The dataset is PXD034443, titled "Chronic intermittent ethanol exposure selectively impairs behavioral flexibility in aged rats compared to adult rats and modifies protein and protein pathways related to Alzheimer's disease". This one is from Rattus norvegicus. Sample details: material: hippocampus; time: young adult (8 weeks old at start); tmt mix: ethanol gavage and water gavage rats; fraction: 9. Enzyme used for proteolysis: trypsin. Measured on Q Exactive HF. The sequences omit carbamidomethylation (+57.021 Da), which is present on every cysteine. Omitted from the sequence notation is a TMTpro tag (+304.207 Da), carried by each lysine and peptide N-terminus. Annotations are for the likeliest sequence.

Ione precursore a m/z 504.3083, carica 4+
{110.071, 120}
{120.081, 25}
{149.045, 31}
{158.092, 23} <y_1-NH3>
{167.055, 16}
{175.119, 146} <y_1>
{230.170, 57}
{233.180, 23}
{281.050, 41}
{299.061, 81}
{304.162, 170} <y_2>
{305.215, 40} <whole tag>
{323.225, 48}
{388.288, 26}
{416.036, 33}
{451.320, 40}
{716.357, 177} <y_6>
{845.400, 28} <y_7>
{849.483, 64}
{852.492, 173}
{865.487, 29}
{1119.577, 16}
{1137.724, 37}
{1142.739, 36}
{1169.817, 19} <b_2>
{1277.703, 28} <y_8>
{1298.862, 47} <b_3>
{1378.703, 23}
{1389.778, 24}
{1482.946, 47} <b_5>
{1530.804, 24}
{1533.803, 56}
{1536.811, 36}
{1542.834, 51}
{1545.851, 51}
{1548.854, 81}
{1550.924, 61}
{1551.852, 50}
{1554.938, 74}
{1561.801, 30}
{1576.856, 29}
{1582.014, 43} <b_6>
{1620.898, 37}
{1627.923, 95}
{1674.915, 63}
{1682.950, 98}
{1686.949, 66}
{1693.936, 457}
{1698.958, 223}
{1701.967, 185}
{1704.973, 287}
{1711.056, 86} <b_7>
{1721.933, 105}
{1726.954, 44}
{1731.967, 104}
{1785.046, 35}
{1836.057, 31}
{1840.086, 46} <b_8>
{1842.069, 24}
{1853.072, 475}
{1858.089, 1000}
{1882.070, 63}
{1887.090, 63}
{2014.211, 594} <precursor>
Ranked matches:
1. KKEPSVEER | probable, 90%
Monoisotopic mass: 2013.2040 Da | Explained intensity: 23% | Cleavages seen: 7 of 8 | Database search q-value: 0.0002 | Precursor neutral mass: 2013.204 Da